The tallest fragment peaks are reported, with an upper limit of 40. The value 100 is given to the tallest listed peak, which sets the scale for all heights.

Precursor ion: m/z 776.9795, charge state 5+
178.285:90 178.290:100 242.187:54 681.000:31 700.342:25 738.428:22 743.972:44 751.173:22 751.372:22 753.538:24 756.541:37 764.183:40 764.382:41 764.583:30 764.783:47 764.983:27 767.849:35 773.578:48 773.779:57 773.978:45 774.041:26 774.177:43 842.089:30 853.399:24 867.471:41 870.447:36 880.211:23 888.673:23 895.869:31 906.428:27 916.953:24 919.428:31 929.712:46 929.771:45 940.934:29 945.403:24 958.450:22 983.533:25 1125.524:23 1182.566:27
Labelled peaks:
y2-H2O: 242.19
y7: 738.43
prec-CH4SO^5: 764.18
prec-CH4SO^5 isotope: 764.38
prec-CH4SO^5 2nd isotope: 764.58
prec-CH4SO^5 3rd isotope: 764.78
prec-NH3^5: 773.58
prec-NH3^5 isotope: 773.78
prec-NH3^5 2nd isotope: 773.98
prec-NH3^5 3rd isotope: 774.18
b22+++: 853.40
y8: 867.47
b15++: 895.87
b16++: 945.40
Ranked matches: {"MSM[Oxidation]GHEVVGHW[Trp->Kynurenin]FNEEVKENLALLDEVEQAAHALK": 0.25, "M[Oxidation]SMGHEVVGHW[Trp->Kynurenin]FNEEVKENLALLDEVEQAAHALK": 0.10}
The doubt is over which residue is modified.
Neutral mass: 3879.861 Da

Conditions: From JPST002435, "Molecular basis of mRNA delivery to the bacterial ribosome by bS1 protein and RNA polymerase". The sample derives from Escherichia coli. The sample: fraction: peptide SEC fraction 5. Proteins were proteolysed with trypsin. The peptide ions were fragmented by HCD; the mass spectrometer was Orbitrap Fusion Lumos.